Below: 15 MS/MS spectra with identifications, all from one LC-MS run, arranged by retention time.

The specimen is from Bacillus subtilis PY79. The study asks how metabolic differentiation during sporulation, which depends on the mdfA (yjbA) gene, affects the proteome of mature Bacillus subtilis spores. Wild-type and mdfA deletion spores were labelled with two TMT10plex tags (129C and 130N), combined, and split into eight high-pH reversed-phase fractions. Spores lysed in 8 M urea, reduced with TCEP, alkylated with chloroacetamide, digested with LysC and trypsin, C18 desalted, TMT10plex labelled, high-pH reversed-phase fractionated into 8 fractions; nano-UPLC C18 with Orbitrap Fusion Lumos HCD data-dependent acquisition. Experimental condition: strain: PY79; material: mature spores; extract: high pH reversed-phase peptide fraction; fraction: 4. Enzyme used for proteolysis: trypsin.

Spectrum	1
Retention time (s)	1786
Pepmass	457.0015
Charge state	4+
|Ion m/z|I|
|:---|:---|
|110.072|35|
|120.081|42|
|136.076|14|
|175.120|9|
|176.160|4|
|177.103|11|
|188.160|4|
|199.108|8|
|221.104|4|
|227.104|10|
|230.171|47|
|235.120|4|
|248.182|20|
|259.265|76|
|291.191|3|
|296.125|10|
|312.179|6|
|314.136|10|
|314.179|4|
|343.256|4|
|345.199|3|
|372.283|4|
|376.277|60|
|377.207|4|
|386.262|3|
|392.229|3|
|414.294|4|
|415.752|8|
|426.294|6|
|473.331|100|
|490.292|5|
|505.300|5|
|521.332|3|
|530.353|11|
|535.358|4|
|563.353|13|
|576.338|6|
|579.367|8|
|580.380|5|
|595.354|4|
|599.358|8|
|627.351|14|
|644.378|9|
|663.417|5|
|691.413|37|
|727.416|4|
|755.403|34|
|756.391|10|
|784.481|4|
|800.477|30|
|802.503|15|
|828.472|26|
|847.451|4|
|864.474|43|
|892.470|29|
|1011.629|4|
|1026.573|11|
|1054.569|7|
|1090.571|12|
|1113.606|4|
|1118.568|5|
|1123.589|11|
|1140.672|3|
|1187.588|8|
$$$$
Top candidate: [+229.1629]-M[+15.9949]IHQHPESFPK[+229.1629] 0.99
Molecular formula: C77[13C]8H131N19[15N]2O21S; Species: Bacillus subtilis; Order not fixed by the main ion series: P6-E7, S8-F9
Matched peaks: 110.072 is imm. H, 120.081 is imm. F, 230.171 is whole tag, 296.125 is internal PES-18, 314.136 is internal PES, 314.179 is b3^2+, 376.277 is y1, 377.207 is b1, 426.294 is b2-64, 473.331 is y2, 490.292 is b2, 563.353 is b3-64, 599.358 is a3, 627.351 is b3, 691.413 is b4-64, 727.416 is a4, 755.403 is b4, 828.472 is b5-64, 864.474 is a5, 892.470 is b5, 1054.569 is b7-64, 1090.571 is a7, 1118.568 is b7, 1187.588 is b8-18

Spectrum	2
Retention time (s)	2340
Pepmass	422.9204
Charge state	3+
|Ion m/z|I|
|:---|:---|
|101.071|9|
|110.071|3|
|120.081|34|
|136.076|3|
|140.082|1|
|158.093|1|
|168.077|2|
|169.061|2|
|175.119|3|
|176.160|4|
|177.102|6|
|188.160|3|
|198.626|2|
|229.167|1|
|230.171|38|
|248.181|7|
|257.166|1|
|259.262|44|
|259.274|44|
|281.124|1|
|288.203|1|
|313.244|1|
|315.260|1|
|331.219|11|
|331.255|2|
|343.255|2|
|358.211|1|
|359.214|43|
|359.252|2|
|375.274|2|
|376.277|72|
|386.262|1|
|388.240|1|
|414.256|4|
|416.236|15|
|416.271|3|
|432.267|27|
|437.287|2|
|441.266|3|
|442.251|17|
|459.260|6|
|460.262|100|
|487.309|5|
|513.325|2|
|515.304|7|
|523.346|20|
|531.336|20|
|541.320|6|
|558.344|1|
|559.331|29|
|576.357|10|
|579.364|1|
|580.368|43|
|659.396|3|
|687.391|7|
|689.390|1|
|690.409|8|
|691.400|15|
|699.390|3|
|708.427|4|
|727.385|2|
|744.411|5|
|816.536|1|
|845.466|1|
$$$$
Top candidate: [+229.1629]-ETVQGFK[+229.1629] 0.99
Molecular formula: C52[13C]8H97N11[15N]2O16; Species: Bacillus subtilis; Order not fixed by the main ion series: none
Matched peaks: 101.071 is imm. Q, 120.081 is imm. F, 230.171 is whole tag, 331.219 is a1, 359.214 is b1, 359.252 is y1-17, 376.277 is y1, 432.267 is a2, 442.251 is b2-18, 460.262 is b2, 523.346 is y2, 531.336 is a3, 541.320 is b3-18, 559.331 is b3, 580.368 is y3, 659.396 is a4, 687.391 is b4, 691.400 is y4-17, 708.427 is y4, 727.385 is b5-17, 744.411 is b5

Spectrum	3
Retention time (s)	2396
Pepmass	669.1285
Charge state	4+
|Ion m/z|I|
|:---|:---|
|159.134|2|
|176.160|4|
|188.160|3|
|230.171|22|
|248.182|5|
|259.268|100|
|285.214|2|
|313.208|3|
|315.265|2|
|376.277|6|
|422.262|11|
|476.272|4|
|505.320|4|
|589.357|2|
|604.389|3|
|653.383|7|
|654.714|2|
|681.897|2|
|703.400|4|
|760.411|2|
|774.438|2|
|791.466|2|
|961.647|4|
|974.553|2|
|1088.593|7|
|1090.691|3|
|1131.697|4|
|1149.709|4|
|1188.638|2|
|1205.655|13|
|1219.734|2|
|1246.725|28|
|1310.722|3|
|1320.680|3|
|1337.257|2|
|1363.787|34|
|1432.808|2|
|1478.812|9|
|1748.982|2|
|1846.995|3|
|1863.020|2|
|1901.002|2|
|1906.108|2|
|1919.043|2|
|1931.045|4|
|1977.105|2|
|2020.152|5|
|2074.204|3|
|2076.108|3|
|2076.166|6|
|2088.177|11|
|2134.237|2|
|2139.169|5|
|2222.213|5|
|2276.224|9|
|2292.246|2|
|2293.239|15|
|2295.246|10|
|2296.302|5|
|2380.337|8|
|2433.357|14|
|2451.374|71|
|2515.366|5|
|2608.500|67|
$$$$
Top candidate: [+229.1629]-M[+15.9949]YINAK[+229.1629]DGSEEK[+229.1629]VEK[+229.1629] 0.90
Molecular formula: C106[13C]16H201N23[15N]4O36S; Species: Bacillus subtilis; Order not fixed by the main ion series: M1-Y2, I3-K6, G8-S9
Matched peaks: 230.171 is whole tag, 376.277 is y1, 476.272 is b2-64, 505.320 is y2, 589.357 is b3-64, 604.389 is y3, 703.400 is b4-64, 774.438 is b5-64, 961.647 is y4, 1090.691 is y5, 1131.697 is b6-64, 1219.734 is y6, 1246.725 is b7-64, 1310.722 is b7, 1337.257 is precursor^2+, 1363.787 is y8, 1478.812 is y9, 2134.237 is y13

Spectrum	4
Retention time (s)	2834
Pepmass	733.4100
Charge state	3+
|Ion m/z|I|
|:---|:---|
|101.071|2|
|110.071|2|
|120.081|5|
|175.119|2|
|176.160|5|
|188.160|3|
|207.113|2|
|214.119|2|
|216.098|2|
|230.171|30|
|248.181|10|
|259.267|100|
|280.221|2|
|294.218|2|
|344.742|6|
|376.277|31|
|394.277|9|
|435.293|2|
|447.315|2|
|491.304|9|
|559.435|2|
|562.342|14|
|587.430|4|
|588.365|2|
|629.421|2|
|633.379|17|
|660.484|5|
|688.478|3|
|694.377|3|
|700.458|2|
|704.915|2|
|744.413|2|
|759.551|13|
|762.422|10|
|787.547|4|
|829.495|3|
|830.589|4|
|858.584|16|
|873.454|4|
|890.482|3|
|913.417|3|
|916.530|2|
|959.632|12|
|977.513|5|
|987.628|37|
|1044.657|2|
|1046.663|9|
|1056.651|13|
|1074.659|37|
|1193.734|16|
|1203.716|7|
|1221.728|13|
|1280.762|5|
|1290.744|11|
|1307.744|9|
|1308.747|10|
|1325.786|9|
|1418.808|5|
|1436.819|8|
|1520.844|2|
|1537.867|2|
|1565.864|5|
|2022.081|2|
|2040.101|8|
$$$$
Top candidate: [+229.1629]-K[+229.1629]TVAESFSQEAADK[+229.1629] 0.90
Molecular formula: C88[13C]12H163N20[15N]3O31; Species: Bacillus subtilis; Order not fixed by the main ion series: none
Matched peaks: 101.071 is imm. Q, 120.081 is imm. F, 216.098 is internal SQ, 230.171 is whole tag, 294.218 is b1^2+, 344.742 is b2^2+, 376.277 is y1, 394.277 is b3^2+, 491.304 is y2, 559.435 is a1, 562.342 is y3, 587.430 is b1, 633.379 is y4, 660.484 is a2, 688.478 is b2, 744.413 is y5-18, 759.551 is a3, 762.422 is y5, 787.547 is b3, 830.589 is a4, 858.584 is b4, 873.454 is y6-17, 890.482 is y6, 959.632 is a5, 977.513 is y7, 987.628 is b5, 1046.663 is a6, 1056.651 is b6-18, 1074.659 is b6, 1193.734 is a7, 1203.716 is b7-18, 1221.728 is b7, 1290.744 is b8-18, 1418.808 is b9-18, 1436.819 is b9, 1537.867 is a10, 1565.864 is b10

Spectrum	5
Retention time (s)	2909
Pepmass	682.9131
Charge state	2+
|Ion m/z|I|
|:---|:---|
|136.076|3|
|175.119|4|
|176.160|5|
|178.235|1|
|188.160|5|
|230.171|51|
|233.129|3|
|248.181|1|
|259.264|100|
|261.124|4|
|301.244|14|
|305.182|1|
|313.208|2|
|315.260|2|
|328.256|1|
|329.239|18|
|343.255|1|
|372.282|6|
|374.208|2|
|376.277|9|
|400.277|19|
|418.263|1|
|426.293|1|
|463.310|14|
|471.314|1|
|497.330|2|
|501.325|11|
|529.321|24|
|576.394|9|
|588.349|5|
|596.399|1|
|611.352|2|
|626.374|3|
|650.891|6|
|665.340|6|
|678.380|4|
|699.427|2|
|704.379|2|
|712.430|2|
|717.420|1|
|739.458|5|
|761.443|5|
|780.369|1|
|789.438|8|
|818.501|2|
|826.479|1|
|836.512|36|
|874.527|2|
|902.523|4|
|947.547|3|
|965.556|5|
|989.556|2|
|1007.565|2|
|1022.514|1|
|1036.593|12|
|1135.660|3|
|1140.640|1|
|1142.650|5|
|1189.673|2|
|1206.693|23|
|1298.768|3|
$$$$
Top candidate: [+229.1629]-VAEPYLSK[+229.1629] 0.99
Molecular formula: C58[13C]8H107N11[15N]2O17; Species: Bacillus subtilis; Order not fixed by the main ion series: none
Matched peaks: 136.076 is imm. Y, 230.171 is whole tag, 233.129 is internal PY-28, 261.124 is internal PY, 301.244 is a1, 329.239 is b1, 372.282 is a2, 374.208 is internal PYL, 376.277 is y1, 400.277 is b2, 463.310 is y2, 501.325 is a3, 529.321 is b3, 576.394 is y3, 626.374 is b4, 739.458 is y4, 761.443 is a5, 789.438 is b5, 818.501 is y5-18, 836.512 is y5, 874.527 is a6, 902.523 is b6, 947.547 is y6-18, 965.556 is y6, 989.556 is b7, 1036.593 is y7

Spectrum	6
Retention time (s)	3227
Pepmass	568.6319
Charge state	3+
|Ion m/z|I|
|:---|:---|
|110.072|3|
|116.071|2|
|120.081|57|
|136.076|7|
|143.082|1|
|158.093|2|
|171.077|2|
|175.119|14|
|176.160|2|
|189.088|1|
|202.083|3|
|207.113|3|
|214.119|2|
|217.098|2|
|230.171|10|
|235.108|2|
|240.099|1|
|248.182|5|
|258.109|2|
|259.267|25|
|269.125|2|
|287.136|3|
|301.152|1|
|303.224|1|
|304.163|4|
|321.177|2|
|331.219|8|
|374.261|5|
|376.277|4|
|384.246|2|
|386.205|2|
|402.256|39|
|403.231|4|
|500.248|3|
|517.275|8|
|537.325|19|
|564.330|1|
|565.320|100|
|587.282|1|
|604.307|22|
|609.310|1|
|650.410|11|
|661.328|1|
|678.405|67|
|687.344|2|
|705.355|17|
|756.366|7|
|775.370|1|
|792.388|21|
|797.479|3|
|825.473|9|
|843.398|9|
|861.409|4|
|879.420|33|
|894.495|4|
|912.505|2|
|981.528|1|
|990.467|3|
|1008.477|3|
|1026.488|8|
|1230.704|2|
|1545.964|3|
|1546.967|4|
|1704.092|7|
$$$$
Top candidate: [+229.1629]-TAYLFSSTSNVER 0.99
Molecular formula: C72[13C]4H119N18[15N]O25; Species: Bacillus subtilis; Order not fixed by the main ion series: none
Matched peaks: 120.081 is imm. F, 136.076 is imm. Y, 158.093 is y1-17, 171.077 is internal ST-18, 175.119 is y1, 189.088 is internal ST, 202.083 is internal SN, 207.113 is internal AY-28, 214.119 is internal NV, 230.171 is whole tag, 235.108 is internal AY, 287.136 is y2-17, 301.152 is internal SNV, 303.224 is a1, 304.163 is y2, 331.219 is b1, 374.261 is a2, 384.246 is b2-18, 386.205 is y3-17, 402.256 is b2, 403.231 is y3, 500.248 is y4-17, 517.275 is y4, 537.325 is a3, 565.320 is b3, 587.282 is y5-17, 604.307 is y5, 650.410 is a4, 678.405 is b4, 687.344 is y12^2+, 705.355 is y6, 792.388 is y7, 797.479 is a5, 825.473 is b5, 861.409 is y8-18, 879.420 is y8, 894.495 is b6-18, 912.505 is b6, 981.528 is b7-18, 1008.477 is y9-18, 1026.488 is y9

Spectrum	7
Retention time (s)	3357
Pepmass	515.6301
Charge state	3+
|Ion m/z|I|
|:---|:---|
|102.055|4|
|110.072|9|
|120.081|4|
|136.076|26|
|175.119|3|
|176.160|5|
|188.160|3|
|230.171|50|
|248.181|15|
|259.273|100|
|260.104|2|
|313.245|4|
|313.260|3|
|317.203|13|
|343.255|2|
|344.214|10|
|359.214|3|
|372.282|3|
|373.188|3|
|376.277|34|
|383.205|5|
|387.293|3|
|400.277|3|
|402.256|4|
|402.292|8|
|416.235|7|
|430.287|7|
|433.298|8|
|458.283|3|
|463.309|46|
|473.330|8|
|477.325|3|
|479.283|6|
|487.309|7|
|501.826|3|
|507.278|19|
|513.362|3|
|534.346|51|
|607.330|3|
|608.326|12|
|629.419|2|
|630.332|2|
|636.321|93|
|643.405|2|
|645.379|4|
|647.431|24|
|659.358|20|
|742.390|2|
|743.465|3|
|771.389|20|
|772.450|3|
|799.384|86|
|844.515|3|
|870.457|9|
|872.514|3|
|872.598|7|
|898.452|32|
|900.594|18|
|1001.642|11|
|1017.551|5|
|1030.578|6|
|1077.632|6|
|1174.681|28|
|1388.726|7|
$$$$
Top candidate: [+229.1629]-NYEYVLASK[+229.1629] 0.99
Molecular formula: C66[13C]8H115N13[15N]2O20; Species: Bacillus subtilis; Order not fixed by the main ion series: none
Matched peaks: 102.055 is imm. E, 136.076 is imm. Y, 230.171 is whole tag, 344.214 is b1, 376.277 is y1, 463.309 is y2, 479.283 is a2, 507.278 is b2, 534.346 is y3, 608.326 is a3, 629.419 is y4-18, 636.321 is b3, 647.431 is y4, 771.389 is a4, 799.384 is b4, 870.457 is a5, 898.452 is b5

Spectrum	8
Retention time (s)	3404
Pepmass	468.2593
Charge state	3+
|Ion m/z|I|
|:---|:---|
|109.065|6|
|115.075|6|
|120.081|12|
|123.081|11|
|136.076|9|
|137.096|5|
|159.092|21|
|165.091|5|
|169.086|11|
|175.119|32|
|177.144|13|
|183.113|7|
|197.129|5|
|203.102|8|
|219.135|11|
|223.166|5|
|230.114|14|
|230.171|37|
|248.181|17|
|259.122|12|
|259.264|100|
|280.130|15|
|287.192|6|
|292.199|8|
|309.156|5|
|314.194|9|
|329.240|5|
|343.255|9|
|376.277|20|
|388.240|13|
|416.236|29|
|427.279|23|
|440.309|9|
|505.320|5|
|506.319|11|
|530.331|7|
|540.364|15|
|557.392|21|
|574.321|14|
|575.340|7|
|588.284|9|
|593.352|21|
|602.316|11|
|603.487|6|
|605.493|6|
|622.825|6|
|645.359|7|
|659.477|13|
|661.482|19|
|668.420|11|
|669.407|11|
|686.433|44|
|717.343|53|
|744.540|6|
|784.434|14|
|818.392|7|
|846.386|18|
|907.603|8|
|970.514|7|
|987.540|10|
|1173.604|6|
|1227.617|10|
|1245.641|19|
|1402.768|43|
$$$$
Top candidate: [+229.1629]-GEWDELLRR 0.99
Molecular formula: C59[13C]4H100N17[15N]O18; Species: Bacillus subtilis; Order not fixed by the main ion series: L6-R8
Matched peaks: 159.092 is imm. W, 175.119 is y1, 230.171 is whole tag, 287.192 is b1, 314.194 is y2-17, 388.240 is a2, 416.236 is b2, 427.279 is y3-17, 540.364 is y4-17, 557.392 is y4, 574.321 is a3, 602.316 is b3, 668.420 is y5-18, 669.407 is y5-17, 686.433 is y5, 717.343 is b4, 784.434 is y6-17, 818.392 is a5, 846.386 is b5, 970.514 is y7-17, 987.540 is y7, 1402.768 is precursor

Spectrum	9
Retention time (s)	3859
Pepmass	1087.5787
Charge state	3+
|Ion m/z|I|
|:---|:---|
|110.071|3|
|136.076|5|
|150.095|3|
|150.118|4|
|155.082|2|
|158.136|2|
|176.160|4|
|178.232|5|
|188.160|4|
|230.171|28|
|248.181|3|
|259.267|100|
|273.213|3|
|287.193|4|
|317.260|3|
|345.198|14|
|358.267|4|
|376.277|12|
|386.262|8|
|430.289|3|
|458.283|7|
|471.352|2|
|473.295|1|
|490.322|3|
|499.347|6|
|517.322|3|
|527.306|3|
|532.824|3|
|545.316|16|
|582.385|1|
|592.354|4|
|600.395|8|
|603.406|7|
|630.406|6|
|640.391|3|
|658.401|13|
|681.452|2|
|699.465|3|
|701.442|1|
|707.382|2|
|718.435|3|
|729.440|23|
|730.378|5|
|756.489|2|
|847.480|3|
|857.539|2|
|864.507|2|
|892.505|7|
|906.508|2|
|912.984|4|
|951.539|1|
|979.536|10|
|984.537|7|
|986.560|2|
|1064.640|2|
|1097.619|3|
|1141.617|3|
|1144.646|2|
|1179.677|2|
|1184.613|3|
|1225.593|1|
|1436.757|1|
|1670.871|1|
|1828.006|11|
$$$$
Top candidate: [+229.1629]-GVLTVGTEGTYEPFTYHDK[+229.1629]DTDK[+229.1629] 0.90
Molecular formula: C138[13C]12H229N30[15N]3O47; Species: Bacillus subtilis; Order not fixed by the main ion series: E8-T10, Y11-E12, P13-H17, T21-D22
Matched peaks: 110.071 is imm. H, 136.076 is imm. Y, 230.171 is whole tag, 287.193 is b1, 358.267 is a2, 376.277 is y1, 386.262 is b2, 471.352 is a3, 473.295 is y2-18, 499.347 is b3, 532.824 is y5^2+, 582.385 is b4-18, 592.354 is y3, 600.395 is b4, 681.452 is b5-18, 699.465 is b5, 707.382 is y4, 756.489 is b6, 857.539 is b7, 912.984 is y11^2+, 1064.640 is y5, 1144.646 is b10, 1179.677 is y6, 1436.757 is b12

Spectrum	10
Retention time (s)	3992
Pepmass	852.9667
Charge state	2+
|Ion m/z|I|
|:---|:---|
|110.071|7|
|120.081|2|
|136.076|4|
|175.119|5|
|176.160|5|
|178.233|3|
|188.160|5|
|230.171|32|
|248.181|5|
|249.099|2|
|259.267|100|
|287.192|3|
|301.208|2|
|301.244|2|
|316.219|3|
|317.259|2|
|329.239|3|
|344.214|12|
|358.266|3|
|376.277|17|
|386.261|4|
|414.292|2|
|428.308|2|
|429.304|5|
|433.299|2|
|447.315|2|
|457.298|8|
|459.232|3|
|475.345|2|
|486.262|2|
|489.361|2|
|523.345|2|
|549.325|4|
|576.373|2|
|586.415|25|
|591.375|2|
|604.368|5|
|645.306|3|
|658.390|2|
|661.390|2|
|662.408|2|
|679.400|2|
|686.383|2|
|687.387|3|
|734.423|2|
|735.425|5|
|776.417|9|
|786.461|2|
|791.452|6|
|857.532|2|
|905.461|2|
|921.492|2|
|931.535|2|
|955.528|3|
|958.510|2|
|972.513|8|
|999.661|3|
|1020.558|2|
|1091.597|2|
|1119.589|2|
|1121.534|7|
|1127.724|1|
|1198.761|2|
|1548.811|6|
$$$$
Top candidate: [+229.1629]-GVYHVADFLAVER 0.90
Molecular formula: C76[13C]4H122N19[15N]O21; Species: Bacillus subtilis; Order not fixed by the main ion series: V5-D7, F8-E12
Matched peaks: 110.071 is imm. H, 120.081 is imm. F, 136.076 is imm. Y, 175.119 is y1, 230.171 is whole tag, 287.192 is b1, 358.266 is a2, 386.261 is b2, 486.262 is b7^2+, 549.325 is b3, 658.390 is a4, 686.383 is b4, 734.423 is y6
Probably mixed in: [+229.1629]-VVYAEYVSEATNHPNYEK[+229.1629]PIEAAK[+229.1629]/4 at m/z 853.21, with 376.277 is y1, 428.308 is b2, 447.315 is y2, 591.375 is b3, 662.408 is b4, 791.452 is b5, 857.532 is y6

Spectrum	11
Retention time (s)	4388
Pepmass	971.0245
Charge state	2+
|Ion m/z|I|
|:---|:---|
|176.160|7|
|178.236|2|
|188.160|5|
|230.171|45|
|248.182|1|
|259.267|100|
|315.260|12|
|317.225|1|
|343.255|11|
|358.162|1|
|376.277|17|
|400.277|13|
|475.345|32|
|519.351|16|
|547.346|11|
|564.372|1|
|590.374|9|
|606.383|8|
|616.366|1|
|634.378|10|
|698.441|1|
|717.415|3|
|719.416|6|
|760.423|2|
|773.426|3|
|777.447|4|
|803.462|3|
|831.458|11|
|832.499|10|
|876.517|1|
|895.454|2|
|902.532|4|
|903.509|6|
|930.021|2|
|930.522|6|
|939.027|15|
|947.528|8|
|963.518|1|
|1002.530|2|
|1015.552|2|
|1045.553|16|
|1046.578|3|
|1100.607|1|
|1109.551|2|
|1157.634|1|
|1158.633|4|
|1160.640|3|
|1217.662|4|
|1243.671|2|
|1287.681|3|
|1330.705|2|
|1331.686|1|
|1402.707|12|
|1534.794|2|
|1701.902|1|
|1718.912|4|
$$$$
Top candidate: [+229.1629]-LGFSM[+15.9949]NVDLEDVK[+229.1629] 0.99
Molecular formula: C80[13C]8H143N17[15N]2O27S; Species: Bacillus subtilis; Order not fixed by the main ion series: none
Matched peaks: 230.171 is whole tag, 315.260 is a1, 343.255 is b1, 358.162 is internal DLE, 376.277 is y1, 400.277 is b2, 475.345 is y2, 519.351 is a3, 547.346 is b3, 590.374 is y3, 606.383 is a4, 616.366 is b4-18, 634.378 is b4, 717.415 is b5-64, 719.416 is y4, 831.458 is b6-64, 832.499 is y5, 895.454 is b6, 930.522 is b7-64, 939.027 is precursor-64^2+, 947.528 is y6, 1045.553 is b8-64, 1109.551 is b8, 1158.633 is b9-64, 1160.640 is y8, 1243.671 is y9-64, 1287.681 is b10-64, 1330.705 is y10-64, 1402.707 is b11-64, 1534.794 is y12-64

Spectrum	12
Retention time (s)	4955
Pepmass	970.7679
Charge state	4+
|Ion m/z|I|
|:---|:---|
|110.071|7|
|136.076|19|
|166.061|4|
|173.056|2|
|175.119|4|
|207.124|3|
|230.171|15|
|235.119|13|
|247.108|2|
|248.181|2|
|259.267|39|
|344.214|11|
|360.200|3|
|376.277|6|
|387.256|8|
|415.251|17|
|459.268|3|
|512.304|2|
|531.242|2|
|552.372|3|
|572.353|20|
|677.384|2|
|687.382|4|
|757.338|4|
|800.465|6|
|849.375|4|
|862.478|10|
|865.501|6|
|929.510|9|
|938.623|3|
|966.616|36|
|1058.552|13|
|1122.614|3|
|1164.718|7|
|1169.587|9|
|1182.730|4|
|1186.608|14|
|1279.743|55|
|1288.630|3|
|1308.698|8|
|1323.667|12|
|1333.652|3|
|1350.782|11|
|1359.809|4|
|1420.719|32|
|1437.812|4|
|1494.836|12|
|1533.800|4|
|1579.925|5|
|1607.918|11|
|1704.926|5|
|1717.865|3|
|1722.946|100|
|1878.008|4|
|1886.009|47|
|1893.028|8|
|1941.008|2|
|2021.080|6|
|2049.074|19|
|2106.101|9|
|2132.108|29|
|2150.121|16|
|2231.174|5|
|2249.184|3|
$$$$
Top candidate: [+229.1629]-NAPPK[+229.1629]PTNASGLDYYTVVLPHQEELDLVANR 0.99
Molecular formula: C168[13C]8H277N43[15N]2O53; Species: Bacillus subtilis; Order not fixed by the main ion series: P4-K5, P6-T7, N8-V18, A29-N30
Matched peaks: 110.071 is imm. H, 136.076 is imm. Y, 175.119 is y1, 230.171 is whole tag, 344.214 is b1, 360.200 is y3, 387.256 is a2, 415.251 is b2, 459.268 is y4, 512.304 is b3, 552.372 is internal PPK[+229.1629], 572.353 is y5, 687.382 is y6, 800.465 is y7, 929.510 is y8, 938.623 is a5, 966.616 is b5, 1058.552 is y9, 1164.718 is b7, 1169.587 is y10-17, 1186.608 is y10, 1323.667 is y11, 1420.719 is y12, 1533.800 is y13, 1704.926 is b13-17, 2132.108 is b16-17, 2231.174 is b17-17

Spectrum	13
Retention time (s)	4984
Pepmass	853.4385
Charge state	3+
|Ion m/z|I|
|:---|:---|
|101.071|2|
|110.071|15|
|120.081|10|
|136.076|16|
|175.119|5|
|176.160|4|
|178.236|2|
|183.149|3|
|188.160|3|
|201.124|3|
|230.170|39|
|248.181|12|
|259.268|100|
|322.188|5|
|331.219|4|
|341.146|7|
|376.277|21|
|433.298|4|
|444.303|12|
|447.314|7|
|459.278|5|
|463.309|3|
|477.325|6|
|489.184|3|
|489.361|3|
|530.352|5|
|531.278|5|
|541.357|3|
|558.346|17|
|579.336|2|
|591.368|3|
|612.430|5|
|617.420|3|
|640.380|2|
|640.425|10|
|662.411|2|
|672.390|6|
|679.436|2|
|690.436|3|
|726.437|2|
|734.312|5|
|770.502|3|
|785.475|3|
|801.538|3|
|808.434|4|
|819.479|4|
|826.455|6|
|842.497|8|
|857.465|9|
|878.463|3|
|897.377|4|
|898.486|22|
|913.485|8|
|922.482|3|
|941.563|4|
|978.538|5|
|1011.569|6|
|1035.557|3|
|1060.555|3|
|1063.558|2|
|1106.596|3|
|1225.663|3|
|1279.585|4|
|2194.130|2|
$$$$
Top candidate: [+229.1629]-AGTVPAGDLVDLC[+57.0215]FSGEYTK[+229.1629] 0.90
Molecular formula: C108[13C]8H182N24[15N]2O36S; Species: Bacillus subtilis; Order not fixed by the main ion series: A1-T3, P5-A6, G7-D8, V10-D11, L12-C13, G16-Y18
Matched peaks: 120.081 is imm. F, 136.076 is imm. Y, 230.170 is whole tag, 341.146 is internal PAGD, 376.277 is y1, 459.278 is b3, 477.325 is y2, 530.352 is a4, 558.346 is b4, 726.437 is b6, 826.455 is y5, 898.486 is b8, 913.485 is y6, 1011.569 is b9, 1060.555 is y7, 1225.663 is b11

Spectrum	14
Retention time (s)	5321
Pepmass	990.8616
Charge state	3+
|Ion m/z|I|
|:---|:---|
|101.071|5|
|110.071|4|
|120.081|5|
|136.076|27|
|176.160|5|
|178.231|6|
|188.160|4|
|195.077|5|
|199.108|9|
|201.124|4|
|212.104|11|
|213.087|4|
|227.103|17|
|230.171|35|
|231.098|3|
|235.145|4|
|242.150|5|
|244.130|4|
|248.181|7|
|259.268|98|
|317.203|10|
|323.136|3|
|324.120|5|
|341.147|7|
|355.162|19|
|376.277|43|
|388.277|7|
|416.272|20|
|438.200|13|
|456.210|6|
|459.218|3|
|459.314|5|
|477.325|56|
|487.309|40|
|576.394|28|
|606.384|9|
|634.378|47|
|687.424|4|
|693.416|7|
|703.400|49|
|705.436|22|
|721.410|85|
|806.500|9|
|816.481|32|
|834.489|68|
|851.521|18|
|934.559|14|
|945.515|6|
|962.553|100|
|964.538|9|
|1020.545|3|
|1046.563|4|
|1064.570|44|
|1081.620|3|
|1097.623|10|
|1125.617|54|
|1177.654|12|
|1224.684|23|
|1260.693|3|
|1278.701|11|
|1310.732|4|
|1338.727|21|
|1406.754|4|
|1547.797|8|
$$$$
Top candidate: [+229.1629]-SVAFSLQYVNPEQTLTEEEVTK[+229.1629] 0.99
Molecular formula: C127[13C]8H214N28[15N]2O44; Species: Bacillus subtilis; Order not fixed by the main ion series: P11-E12, T16-E18
Matched peaks: 101.071 is imm. Q, 120.081 is imm. F, 136.076 is imm. Y, 199.108 is internal PE-28, 201.124 is internal SL, 212.104 is internal NP, 213.087 is internal TE-18, 227.103 is internal PE, 230.171 is whole tag, 231.098 is internal TE, 242.150 is internal LQ, 317.203 is b1, 323.136 is internal NPE-18, 341.147 is internal NPE, 355.162 is internal PEQ, 376.277 is y1, 388.277 is a2, 416.272 is b2, 456.210 is internal PEQT, 459.314 is a3, 477.325 is y2, 487.309 is b3, 576.394 is y3, 606.384 is a4, 634.378 is b4, 687.424 is y4-18, 693.416 is a5, 703.400 is b5-18, 705.436 is y4, 721.410 is b5, 806.500 is a6, 816.481 is b6-18, 834.489 is b6, 934.559 is a7, 962.553 is b7, 1046.563 is y7-18, 1064.570 is y7, 1097.623 is a8, 1125.617 is b8, 1177.654 is y8, 1224.684 is b9, 1260.693 is y9-18, 1278.701 is y9, 1310.732 is a10, 1338.727 is b10, 1406.754 is y10, 1547.797 is b12-17

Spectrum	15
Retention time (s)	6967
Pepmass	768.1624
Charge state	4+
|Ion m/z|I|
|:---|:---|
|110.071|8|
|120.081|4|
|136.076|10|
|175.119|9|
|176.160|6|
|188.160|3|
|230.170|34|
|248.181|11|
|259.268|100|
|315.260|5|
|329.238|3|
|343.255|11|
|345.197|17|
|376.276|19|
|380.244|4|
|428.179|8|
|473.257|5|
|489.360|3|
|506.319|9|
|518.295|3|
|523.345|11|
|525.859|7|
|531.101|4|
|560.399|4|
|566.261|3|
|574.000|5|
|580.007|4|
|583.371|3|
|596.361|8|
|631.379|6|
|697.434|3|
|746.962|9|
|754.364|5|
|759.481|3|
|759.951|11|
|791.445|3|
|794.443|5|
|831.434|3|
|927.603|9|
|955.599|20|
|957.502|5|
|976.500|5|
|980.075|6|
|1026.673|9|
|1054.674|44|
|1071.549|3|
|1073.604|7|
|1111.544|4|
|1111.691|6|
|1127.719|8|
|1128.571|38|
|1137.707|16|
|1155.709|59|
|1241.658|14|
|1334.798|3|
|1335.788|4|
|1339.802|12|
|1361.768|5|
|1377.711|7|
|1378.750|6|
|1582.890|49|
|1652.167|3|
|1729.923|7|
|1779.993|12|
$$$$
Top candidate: [+229.1629]-DGK[+229.1629]PVVTPSQDM[+15.9949]VLGNYYLTLER 0.99
Molecular formula: C131[13C]8H223N31[15N]2O42S; Species: Bacillus subtilis; Order not fixed by the main ion series: G2-K3, P4-V5, P8-S9, Q10-D11, T20-E22
Matched peaks: 136.076 is imm. Y, 175.119 is y1, 230.170 is whole tag, 345.197 is b1, 380.244 is b3^2+, 428.179 is internal PSQD, 518.295 is y4, 631.379 is y5, 759.481 is b3, 794.443 is y6, 927.603 is a5, 955.599 is b5, 957.502 is y7, 1026.673 is a6, 1054.674 is b6, 1071.549 is y8, 1111.544 is y9-17, 1127.719 is a7, 1128.571 is y9, 1137.707 is b7-18, 1155.709 is b7, 1241.658 is y10, 1339.802 is b9, 1582.890 is b11, 1729.923 is b12